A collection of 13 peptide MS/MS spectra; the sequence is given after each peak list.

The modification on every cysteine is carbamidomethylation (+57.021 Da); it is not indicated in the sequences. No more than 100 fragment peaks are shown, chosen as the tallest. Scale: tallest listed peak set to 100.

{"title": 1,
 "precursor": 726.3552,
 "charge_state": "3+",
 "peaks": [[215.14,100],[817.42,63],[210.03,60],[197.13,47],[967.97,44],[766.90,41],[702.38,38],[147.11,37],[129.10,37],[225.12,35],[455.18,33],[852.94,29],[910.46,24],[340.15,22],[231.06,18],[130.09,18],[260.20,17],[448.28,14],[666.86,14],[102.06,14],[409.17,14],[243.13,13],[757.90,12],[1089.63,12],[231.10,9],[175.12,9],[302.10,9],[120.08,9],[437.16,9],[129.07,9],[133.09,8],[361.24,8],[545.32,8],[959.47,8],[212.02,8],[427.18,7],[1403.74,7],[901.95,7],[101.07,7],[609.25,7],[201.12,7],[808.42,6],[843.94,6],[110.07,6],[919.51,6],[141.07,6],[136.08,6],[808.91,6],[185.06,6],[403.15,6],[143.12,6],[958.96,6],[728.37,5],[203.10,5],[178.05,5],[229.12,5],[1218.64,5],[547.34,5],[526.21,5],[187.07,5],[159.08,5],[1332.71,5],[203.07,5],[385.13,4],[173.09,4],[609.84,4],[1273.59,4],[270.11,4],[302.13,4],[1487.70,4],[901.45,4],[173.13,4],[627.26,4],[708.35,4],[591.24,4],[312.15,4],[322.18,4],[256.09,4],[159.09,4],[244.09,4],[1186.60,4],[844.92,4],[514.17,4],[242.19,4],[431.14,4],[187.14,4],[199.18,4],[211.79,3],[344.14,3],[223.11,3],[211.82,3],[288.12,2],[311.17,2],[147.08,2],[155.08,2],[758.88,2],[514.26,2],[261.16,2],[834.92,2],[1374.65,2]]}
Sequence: ELDDATEANEGLSREVSTLK [99%]
Modified residues: none; Molecular formula: C89H149N25O38; Theoretical neutral mass: 2176.0495 Da; Intensity explained: 72%
Ions assigned: 102.06 a1 | 129.10 y1-H2O | 130.09 y1-NH3 | 147.11 y1 | 155.08 internal-AT-H2O | 159.08 internal-DA-CO | 173.09 internal-AT | 173.13 internal-LS-CO | 187.07 internal-DA | 201.12 internal-LS | 203.07 internal-DD-CO | 203.10 internal-TE-CO | 215.14 a2 | 225.12 b2-H2O | 229.12 internal-LD | 231.06 internal-DD | 231.10 internal-TE | 242.19 y2-H2O | 243.13 b2 | 244.09 internal-NE | 260.20 y2 | 270.11 internal-DAT-H2O | 288.12 internal-DAT | 302.10 internal-DDA | 302.13 internal-ATE | 340.15 b3-H2O | 344.14 internal-LDD | 361.24 y3 | 403.15 internal-DDAT | 448.28 y4 | 455.18 b4-H2O | 526.21 b5-H2O | 545.32 y10++ | 547.34 y5 | 609.84 y11++ | 627.26 b6-H2O | 666.86 y12++ | 702.38 y13++ | 757.90 y14-H2O++ | 766.90 y14++ | 808.42 y15-H2O++ | 808.91 y15-NH3++ | 817.42 y15++ | 843.94 y16-H2O++ | 852.94 y16++ | 901.45 y17-H2O++ | 901.95 y17-H2O++ isotope | 910.46 y17++ | 919.51 y8 | 958.96 y18-H2O++ | 959.47 y18-H2O++ isotope | 967.97 y18++ | 1089.63 y10 | 1332.71 y12 | 1403.74 y13

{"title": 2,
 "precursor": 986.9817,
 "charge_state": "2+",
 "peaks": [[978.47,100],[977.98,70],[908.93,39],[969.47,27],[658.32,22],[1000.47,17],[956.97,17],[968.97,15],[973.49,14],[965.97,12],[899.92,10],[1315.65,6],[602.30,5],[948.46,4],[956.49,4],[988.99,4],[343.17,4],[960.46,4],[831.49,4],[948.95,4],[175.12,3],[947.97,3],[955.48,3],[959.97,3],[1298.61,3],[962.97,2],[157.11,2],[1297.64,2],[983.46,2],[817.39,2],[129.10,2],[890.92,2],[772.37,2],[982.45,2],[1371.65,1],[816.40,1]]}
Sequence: RGESLDNLDSQRPGSWR [90%]
Modified residues: none; Molecular formula: C81H129N29O29; Theoretical neutral mass: 1971.9511 Da; Intensity explained: 74%
Ions assigned: 157.11 y1-H2O | 175.12 y1 | 343.17 b3 | 602.30 y5 | 658.32 b6 | 772.37 b7 | 890.92 b16-H2O++ | 899.92 b16++ | 908.93 y16++ | 955.48 y8-H2O | 973.49 y8 | 977.98 precursor-H2O++ | 978.47 precursor-NH3++ | 982.45 b9-H2O | 1000.47 b9 | 1297.64 y11-H2O | 1298.61 y11-NH3 | 1315.65 y11 | 1371.65 b12

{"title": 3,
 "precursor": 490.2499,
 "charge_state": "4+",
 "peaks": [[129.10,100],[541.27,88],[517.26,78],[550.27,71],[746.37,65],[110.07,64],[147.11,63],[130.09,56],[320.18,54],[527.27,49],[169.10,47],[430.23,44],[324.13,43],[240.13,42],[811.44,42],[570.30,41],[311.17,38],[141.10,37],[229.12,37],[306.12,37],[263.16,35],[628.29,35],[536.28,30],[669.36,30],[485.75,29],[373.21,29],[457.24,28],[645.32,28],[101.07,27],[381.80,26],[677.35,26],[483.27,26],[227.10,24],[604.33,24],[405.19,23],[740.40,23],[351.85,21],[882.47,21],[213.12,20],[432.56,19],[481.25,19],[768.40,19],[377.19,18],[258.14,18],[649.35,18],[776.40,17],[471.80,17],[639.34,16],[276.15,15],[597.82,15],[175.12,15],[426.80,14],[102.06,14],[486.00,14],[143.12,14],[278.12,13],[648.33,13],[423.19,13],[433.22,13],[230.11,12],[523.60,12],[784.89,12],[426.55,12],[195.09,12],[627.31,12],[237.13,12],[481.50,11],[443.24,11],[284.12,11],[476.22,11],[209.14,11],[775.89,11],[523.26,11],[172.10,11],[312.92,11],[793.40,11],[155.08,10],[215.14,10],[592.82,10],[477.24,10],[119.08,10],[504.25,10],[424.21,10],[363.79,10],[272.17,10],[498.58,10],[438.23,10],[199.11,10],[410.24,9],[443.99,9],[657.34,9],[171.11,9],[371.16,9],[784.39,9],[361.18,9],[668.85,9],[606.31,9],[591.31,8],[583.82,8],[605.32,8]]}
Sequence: EGHVAQSRPHITQSGPEK [99%]
Modified residues: none; Molecular formula: C82H132N28O28; Theoretical neutral mass: 1956.9766 Da; Intensity explained: 53%
Ions assigned: 101.07 Imm-Q | 102.06 a1 | 110.07 Imm-H | 129.10 y1-H2O | 130.09 y1-NH3 | 143.12 internal-VA-CO | 147.11 y1 | 155.08 internal-GP | 171.11 internal-VA | 195.09 internal-GH | 199.11 internal-PE-CO | 209.14 internal-HV-CO | 215.14 internal-IT | 227.10 internal-PE | 230.11 internal-TQ | 237.13 internal-HV | 258.14 y2-H2O | 276.15 y2 | 284.12 internal-GPE | 306.12 b3-H2O | 324.13 b3 | 371.16 internal-SGPE | 373.21 y3 | 405.19 b4-H2O | 423.19 b4 | 424.21 b8-H2O++ | 430.23 y4 | 433.22 b8++ | 476.22 b5-H2O | 481.25 b13+++ | 485.75 precursor-H2O++++ | 486.00 precursor-NH3++++ | 517.26 y5 | 541.27 b10-H2O++ | 550.27 b10++ | 591.31 y16+++ | 627.31 y6-H2O | 628.29 y6-NH3 | 645.32 y6 | 648.33 b12-H2O++ | 657.34 b12++ | 668.85 y12++ | 746.37 y7 | 768.40 y14++ | 784.39 b15-H2O++ | 784.89 b15-NH3++

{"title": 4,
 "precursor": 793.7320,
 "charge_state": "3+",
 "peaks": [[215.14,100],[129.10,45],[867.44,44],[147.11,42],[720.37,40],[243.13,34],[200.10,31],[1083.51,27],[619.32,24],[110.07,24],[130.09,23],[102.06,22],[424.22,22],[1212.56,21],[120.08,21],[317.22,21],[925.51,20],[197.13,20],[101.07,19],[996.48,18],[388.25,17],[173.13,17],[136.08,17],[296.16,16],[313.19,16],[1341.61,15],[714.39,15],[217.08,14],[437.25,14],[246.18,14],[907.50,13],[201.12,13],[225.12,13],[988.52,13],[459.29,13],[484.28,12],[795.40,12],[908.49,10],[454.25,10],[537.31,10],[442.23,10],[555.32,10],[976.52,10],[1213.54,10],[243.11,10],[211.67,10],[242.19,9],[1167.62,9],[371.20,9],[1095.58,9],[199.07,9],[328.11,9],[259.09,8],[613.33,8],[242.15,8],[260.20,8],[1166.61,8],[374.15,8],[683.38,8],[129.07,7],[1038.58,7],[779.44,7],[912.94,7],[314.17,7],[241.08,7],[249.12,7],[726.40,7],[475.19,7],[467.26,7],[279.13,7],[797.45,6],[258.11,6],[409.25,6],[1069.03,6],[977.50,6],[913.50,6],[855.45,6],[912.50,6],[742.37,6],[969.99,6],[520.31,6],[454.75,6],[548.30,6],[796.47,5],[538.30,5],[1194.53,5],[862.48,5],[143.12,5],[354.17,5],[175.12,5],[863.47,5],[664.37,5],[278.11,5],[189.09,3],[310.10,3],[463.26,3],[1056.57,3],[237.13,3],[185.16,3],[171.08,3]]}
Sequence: EIAQLKNQLEESEFTCAAAVK [99%]
Modified residues: only the fixed ones; Molecular formula: C102H167N27O36S; Theoretical neutral mass: 2378.1788 Da; Intensity explained: 69%
Ions assigned: 101.07 Imm-Q | 102.06 a1 | 120.08 Imm-F | 129.10 y1-H2O | 130.09 y1-NH3 | 147.11 y1 | 189.09 internal-ES-CO | 199.07 internal-ES-H2O | 200.10 internal-AQ | 215.14 a2 | 217.08 internal-ES | 225.12 b2-H2O | 241.08 internal-EE-H2O | 242.15 internal-QL | 242.19 internal-LK | 243.11 internal-NQ | 243.13 b2 | 246.18 y2 | 249.12 internal-FT | 259.09 internal-EE | 296.16 b3-H2O | 313.19 internal-IAQ | 314.17 b3 | 317.22 y3 | 374.15 internal-CAAA | 388.25 y4 | 424.22 b4-H2O | 442.23 b4 | 454.25 b8-H2O++ | 454.75 b8-NH3++ | 459.29 y5 | 463.26 b8++ | 537.31 b5-H2O | 555.32 b5 | 619.32 y6 | 720.37 y7 | 779.44 b7-H2O | 797.45 b7 | 867.44 y8 | 907.50 b8-H2O | 908.49 b8-NH3 | 912.94 y16++ | 925.51 b8 | 996.48 y9 | 1038.58 b9 | 1069.03 y19++ | 1083.51 y10 | 1167.62 b10 | 1212.56 y11 | 1341.61 y12

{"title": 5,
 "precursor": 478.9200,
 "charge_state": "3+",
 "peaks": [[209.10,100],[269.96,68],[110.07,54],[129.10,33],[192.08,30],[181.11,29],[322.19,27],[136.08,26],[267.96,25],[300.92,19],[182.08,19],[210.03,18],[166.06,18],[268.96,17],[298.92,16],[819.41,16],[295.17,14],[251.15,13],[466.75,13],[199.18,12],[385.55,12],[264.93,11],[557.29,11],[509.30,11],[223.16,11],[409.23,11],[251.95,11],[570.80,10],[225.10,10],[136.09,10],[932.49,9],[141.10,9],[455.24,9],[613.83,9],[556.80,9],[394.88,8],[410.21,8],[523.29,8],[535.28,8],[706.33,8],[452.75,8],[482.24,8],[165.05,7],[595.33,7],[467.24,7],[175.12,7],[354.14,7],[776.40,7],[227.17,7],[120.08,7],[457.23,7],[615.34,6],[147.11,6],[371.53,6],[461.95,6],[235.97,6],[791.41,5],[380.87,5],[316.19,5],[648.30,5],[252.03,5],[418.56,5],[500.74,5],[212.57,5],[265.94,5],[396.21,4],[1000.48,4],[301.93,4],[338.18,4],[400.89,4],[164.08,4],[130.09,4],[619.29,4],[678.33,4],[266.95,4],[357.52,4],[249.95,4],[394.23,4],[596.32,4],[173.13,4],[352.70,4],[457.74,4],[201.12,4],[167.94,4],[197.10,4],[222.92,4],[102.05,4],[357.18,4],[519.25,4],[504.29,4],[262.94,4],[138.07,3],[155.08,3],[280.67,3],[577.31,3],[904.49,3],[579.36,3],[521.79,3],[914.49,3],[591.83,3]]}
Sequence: AHILSHKESHLY [99%]
Modified residues: none; Molecular formula: C65H99N19O18; Theoretical neutral mass: 1433.7415 Da; Intensity explained: 35%
Ions assigned: 102.05 Imm-E | 110.07 Imm-H | 136.08 Imm-Y | 181.11 a2 | 182.08 y1 | 209.10 b2 | 295.17 y2 | 322.19 b3 | 338.18 internal-LSH | 394.23 b7++ | 455.24 y11+++ | 457.23 y7++ | 482.24 internal-SHKE | 500.74 y8++ | 504.29 b5-H2O | 519.25 y4 | 557.29 y9++ | 570.80 b10++ | 613.83 y10++ | 648.30 y5 | 776.40 y6 | 1000.48 y8

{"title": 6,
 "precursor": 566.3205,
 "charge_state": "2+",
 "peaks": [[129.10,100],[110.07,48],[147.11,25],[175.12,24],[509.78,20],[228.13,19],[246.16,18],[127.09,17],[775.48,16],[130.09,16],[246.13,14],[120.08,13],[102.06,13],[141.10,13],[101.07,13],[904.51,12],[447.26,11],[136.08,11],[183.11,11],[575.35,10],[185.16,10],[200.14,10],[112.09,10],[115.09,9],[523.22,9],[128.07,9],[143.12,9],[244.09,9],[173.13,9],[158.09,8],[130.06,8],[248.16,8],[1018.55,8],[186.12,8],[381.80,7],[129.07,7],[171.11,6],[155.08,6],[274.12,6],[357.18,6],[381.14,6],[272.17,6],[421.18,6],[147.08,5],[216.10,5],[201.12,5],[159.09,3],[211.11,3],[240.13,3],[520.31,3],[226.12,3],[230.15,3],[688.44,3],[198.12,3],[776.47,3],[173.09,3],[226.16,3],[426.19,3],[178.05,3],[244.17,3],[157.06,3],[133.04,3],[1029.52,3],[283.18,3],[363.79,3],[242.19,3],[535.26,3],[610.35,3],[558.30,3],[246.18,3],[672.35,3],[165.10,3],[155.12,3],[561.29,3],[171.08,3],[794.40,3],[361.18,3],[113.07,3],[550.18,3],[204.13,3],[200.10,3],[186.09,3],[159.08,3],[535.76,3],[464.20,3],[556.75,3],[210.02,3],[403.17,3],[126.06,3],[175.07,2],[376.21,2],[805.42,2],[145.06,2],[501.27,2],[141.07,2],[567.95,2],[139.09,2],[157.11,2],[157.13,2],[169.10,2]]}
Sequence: INESIKAQTK [99%]
Modified residues: none; Molecular formula: C48H86N14O17; Theoretical neutral mass: 1130.6295 Da; Intensity explained: 39%
Ions assigned: 101.07 Imm-Q | 102.06 Imm-E | 129.10 y1-H2O | 130.09 y1-NH3 | 147.11 y1 | 200.14 a2 | 211.11 b2-NH3 | 228.13 b2 | 230.15 y2-H2O | 248.16 y2 | 357.18 b3 | 376.21 y3 | 426.19 b4-H2O | 447.26 y4 | 501.27 y9-NH3++ | 509.78 y9++ | 575.35 y5 | 688.44 y6 | 775.48 y7 | 904.51 y8 | 1018.55 y9

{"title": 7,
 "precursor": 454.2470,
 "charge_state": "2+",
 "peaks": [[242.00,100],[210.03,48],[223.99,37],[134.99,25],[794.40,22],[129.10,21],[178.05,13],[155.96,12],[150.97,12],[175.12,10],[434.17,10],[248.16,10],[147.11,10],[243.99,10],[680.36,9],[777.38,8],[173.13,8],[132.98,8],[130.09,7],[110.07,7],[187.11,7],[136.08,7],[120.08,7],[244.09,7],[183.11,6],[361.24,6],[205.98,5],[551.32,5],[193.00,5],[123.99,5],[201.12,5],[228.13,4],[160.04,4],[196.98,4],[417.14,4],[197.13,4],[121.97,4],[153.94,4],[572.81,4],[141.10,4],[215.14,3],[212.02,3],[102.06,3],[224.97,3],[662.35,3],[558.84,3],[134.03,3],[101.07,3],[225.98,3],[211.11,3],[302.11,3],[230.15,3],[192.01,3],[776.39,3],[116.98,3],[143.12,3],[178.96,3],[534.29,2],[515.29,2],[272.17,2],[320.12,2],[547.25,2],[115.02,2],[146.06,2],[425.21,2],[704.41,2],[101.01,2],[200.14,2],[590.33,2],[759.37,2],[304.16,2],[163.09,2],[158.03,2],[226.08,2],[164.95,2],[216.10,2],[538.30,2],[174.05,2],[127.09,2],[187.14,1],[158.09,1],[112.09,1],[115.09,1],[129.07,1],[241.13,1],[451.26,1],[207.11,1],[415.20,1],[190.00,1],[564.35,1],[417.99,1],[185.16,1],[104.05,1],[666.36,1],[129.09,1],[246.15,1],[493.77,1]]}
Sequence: INEEFKK [90%]
Modified residues: none; Molecular formula: C41H66N10O13; Theoretical neutral mass: 906.4811 Da; Intensity explained: 18%
Ions assigned: 102.06 Imm-E | 120.08 Imm-F | 129.10 y1-H2O | 130.09 y1-NH3 | 147.11 y1 | 200.14 a2 | 211.11 b2-NH3 | 228.13 b2 | 534.29 y4-NH3 | 551.32 y4 | 662.35 y5-H2O | 680.36 y5 | 776.39 y6-H2O | 777.38 y6-NH3 | 794.40 y6

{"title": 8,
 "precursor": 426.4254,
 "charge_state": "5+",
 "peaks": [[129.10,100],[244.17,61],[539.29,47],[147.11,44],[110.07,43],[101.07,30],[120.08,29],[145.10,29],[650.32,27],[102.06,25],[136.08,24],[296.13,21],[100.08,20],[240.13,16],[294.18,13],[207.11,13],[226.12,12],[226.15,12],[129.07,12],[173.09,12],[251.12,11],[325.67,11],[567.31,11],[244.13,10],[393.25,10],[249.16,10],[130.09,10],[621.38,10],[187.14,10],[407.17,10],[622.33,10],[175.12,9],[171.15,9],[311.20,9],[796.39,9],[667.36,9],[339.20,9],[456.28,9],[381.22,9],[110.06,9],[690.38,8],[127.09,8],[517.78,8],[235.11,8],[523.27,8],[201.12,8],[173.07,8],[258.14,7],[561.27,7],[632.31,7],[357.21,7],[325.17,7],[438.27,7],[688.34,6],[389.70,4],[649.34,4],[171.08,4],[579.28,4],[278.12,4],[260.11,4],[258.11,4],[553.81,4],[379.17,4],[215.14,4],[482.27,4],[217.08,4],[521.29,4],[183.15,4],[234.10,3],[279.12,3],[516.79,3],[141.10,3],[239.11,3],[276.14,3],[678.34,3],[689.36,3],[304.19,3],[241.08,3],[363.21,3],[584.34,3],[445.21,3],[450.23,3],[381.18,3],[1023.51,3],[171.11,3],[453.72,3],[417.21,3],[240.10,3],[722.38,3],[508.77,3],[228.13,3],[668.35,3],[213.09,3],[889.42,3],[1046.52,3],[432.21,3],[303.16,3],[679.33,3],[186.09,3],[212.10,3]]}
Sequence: ATDKSFVEKVVQEQGTHPK [99%]
Modified residues: none; Molecular formula: C93H150N26O31; Theoretical neutral mass: 2127.0960 Da; Intensity explained: 58%
Ions assigned: 101.07 Imm-Q | 102.06 Imm-E | 110.07 Imm-H | 120.08 Imm-F | 129.10 y1-H2O | 130.09 y1-NH3 | 145.10 a2 | 147.11 y1 | 173.09 b2 | 226.15 y2-H2O | 244.17 y2 | 278.12 internal-GTH-H2O | 296.13 internal-GTH | 325.17 y6-H2O++ | 339.20 internal-VEK-H2O | 357.21 internal-VEK | 363.21 y3-H2O | 381.22 y3 | 389.70 y7-H2O++ | 432.21 internal-TDKS | 453.72 y8-H2O++ | 456.28 internal-VEKV | 482.27 y4 | 521.29 y5-H2O | 539.29 y5 | 632.31 b6-H2O | 649.34 y6-H2O | 650.32 b6 | 667.36 y6 | 690.38 y12++ | 722.38 b13-H2O++ | 796.39 y7 | 1023.51 y9

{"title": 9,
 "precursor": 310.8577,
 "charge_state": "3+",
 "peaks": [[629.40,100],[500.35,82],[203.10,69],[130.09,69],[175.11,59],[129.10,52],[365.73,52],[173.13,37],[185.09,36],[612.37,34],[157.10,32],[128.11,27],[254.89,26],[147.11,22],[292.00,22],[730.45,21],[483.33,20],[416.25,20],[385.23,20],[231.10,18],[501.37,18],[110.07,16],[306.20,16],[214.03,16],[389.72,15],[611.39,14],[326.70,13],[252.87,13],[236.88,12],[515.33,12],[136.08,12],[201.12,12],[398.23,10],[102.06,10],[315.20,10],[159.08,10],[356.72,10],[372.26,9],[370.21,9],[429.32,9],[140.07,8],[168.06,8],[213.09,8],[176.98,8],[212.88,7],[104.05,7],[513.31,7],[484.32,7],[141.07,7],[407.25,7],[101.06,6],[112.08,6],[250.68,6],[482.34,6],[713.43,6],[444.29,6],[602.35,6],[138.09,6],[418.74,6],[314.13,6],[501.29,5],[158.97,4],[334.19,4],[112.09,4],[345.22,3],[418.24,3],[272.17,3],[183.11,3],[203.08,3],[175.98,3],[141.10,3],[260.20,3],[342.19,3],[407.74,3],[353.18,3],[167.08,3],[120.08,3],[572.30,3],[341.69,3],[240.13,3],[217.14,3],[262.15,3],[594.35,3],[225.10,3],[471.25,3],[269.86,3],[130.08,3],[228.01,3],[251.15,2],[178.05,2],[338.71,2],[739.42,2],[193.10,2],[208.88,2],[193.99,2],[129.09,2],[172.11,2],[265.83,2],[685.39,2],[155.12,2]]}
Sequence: TVVSKTPAK [95%]
Modified residues: none; Molecular formula: C41H75N11O13; Theoretical neutral mass: 929.5546 Da; Intensity explained: 25%
Ions assigned: 129.10 y1-H2O | 130.09 y1-NH3 | 147.11 y1 | 173.13 a2 | 183.11 b2-H2O | 201.12 b2 | 315.20 y3 | 356.72 y7-H2O++ | 365.73 y7++ | 398.23 y4-H2O | 416.25 y4 | 713.43 b7 | 730.45 y7

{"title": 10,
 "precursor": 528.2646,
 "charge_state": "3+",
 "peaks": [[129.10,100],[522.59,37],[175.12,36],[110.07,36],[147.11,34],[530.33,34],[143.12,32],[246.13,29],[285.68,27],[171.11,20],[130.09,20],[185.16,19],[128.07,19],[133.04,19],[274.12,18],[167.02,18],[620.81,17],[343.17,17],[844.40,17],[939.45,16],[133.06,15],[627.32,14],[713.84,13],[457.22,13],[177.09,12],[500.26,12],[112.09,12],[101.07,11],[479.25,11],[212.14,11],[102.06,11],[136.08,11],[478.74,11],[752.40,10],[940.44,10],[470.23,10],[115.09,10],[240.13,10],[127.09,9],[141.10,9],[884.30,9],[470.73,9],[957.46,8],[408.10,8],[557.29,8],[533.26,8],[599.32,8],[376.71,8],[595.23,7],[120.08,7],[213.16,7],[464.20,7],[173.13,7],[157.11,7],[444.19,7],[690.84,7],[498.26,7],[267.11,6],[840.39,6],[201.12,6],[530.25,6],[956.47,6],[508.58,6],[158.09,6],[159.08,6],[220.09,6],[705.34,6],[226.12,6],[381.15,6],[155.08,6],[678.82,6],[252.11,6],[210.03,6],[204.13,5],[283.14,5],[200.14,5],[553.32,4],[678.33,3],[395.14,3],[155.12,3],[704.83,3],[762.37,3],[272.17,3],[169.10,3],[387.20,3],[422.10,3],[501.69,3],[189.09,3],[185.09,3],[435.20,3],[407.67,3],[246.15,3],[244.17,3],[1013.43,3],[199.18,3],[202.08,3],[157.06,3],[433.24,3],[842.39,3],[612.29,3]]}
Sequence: RADNAVPCEARPAR [99%]
Modified residues: only the fixed ones; Molecular formula: C63H107N25O21S; Theoretical neutral mass: 1581.7794 Da; Intensity explained: 29%
Ions assigned: 102.06 Imm-E | 112.09 Imm-R-NH3 | 133.04 Imm-C(cam) | 157.11 y1-H2O | 158.09 y1-NH3 | 175.12 y1 | 246.15 y2 | 285.68 y5++ | 343.17 b3 | 457.22 b4 | 470.23 y8-NH3++ | 478.74 y8++ | 479.25 y8++ isotope | 522.59 precursor-NH3+++ | 553.32 y5-NH3 | 612.29 b11-NH3++ | 620.81 y11++ | 627.32 b6 | 678.33 y12++ | 678.82 y12++ isotope | 704.83 b13++ | 705.34 y13-NH3++ | 713.84 y13++ | 842.39 y7-NH3 | 939.45 y8-NH3 | 956.47 y8 | 1013.43 b9

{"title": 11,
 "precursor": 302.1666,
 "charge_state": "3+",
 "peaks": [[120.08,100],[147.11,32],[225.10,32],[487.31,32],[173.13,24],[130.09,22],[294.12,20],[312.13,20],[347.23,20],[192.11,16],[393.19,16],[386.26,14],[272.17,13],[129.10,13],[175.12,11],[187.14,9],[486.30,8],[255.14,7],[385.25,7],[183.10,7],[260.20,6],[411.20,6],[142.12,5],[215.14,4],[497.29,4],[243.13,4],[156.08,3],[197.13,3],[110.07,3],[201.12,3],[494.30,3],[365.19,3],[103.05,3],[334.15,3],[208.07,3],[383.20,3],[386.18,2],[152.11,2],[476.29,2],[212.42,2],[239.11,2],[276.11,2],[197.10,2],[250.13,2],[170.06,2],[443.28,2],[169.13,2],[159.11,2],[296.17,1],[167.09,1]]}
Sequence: SHSVFSIK [99%]
Modified residues: none; Molecular formula: C41H65N11O12; Theoretical neutral mass: 903.4814 Da; Intensity explained: 64%
Ions assigned: 110.07 Imm-H | 120.08 Imm-F | 129.10 y1-H2O | 130.09 y1-NH3 | 147.11 y1 | 173.13 internal-SI-CO | 197.10 a2 | 201.12 internal-SI | 225.10 b2 | 260.20 y2 | 294.12 b3-H2O | 312.13 b3 | 347.23 y3 | 383.20 a4 | 393.19 b4-H2O | 411.20 b4 | 476.29 y4-H2O | 494.30 y4

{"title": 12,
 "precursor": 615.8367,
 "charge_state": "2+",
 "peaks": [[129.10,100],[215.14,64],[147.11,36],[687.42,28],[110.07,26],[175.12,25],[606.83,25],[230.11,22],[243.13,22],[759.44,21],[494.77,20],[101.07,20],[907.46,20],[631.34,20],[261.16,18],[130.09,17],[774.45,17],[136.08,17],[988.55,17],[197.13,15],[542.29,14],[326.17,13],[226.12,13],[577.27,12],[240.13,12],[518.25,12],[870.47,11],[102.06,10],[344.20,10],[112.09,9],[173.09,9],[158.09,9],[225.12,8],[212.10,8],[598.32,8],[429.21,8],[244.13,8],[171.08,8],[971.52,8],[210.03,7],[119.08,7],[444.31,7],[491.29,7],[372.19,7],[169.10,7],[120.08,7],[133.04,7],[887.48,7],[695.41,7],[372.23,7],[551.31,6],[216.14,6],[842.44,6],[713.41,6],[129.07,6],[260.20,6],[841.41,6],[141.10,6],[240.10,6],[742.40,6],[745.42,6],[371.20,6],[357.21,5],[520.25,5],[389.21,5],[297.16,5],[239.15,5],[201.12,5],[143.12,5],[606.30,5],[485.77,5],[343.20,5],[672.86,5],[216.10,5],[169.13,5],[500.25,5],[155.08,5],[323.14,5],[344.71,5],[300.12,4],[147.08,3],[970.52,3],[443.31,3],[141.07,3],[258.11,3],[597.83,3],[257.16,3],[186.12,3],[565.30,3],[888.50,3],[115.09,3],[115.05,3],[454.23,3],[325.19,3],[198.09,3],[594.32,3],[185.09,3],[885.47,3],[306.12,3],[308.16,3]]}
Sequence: ELTQKLEQNK [99%]
Modified residues: none; Molecular formula: C52H91N15O19; Theoretical neutral mass: 1229.6616 Da; Intensity explained: 50%
Ions assigned: 101.07 Imm-Q | 102.06 a1 | 129.10 y1-H2O | 130.09 y1-NH3 | 147.11 y1 | 215.14 a2 | 225.12 b2-H2O | 243.13 b2 | 244.13 y2-NH3 | 261.16 y2 | 325.19 internal-LTQ-H2O | 326.17 b3-H2O | 343.20 internal-LTQ | 357.21 b6++ | 372.19 y3-NH3 | 389.21 y3 | 454.23 b4-H2O | 485.77 b8++ | 494.77 y8++ | 500.25 y4-H2O | 518.25 y4 | 551.31 y9++ | 606.83 precursor-H2O++ | 631.34 y5 | 695.41 b6-H2O | 713.41 b6 | 742.40 y6-NH3 | 759.44 y6 | 870.47 y7-NH3 | 887.48 y7 | 970.52 b8 | 971.52 y8-NH3 | 988.55 y8

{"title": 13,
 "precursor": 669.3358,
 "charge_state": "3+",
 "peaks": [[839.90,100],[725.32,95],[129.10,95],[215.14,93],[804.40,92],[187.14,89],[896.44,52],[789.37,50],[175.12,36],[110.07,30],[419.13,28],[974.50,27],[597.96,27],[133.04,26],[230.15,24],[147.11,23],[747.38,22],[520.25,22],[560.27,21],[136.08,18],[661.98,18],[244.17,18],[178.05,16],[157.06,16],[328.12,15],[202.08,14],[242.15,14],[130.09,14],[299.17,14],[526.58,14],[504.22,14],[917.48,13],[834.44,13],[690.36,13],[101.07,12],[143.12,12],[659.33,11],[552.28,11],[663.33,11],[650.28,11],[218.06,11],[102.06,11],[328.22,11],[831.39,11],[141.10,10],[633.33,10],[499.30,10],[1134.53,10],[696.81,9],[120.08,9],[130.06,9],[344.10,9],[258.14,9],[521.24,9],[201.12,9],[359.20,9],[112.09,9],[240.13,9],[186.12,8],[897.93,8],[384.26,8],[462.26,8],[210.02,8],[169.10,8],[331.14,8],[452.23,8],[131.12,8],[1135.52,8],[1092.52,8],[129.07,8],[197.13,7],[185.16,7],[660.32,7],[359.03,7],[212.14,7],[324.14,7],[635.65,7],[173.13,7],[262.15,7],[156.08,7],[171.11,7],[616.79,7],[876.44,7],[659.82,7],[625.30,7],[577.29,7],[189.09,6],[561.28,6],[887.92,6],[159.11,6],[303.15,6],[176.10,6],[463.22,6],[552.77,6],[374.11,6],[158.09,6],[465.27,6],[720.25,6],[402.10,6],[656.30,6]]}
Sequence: TLITKGCEAEADRAEVSR [99%]
Modified residues: only the fixed ones; Molecular formula: C81H140N26O31S; Theoretical neutral mass: 2004.9899 Da; Intensity explained: 43%
Ions assigned: 102.06 Imm-E | 112.09 Imm-R-NH3 | 133.04 Imm-C(cam) | 158.09 y1-NH3 | 175.12 y1 | 187.14 a2 | 197.13 b2-H2O | 215.14 b2 | 262.15 y2 | 328.22 b3 | 359.20 y6++ | 452.23 b8++ | 552.28 b10++ | 560.27 y15+++ | 597.96 y16+++ | 616.79 y11++ | 663.33 precursor-H2O+++ | 696.81 y12++ | 725.32 y13++ | 789.37 y14++ | 831.39 y15-NH3++ | 839.90 y15++ | 887.92 y16-NH3++ | 896.44 y16++ | 974.50 b9

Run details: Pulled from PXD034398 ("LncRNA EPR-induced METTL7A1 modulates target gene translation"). The sample was sourced from Mus musculus. The study examines how the lncRNA EPR induces Mettl7a1 in mouse mammary gland cells and what METTL7A1 does in the cytoplasm. Mass spectrometry identified proteins co-purifying with FLAG-tagged METTL7A1 in NMuMG cells compared with mock cells, pointing to translation initiation factors and RNA-binding proteins. Proteolysis: trypsin. Instrument | Q Exactive.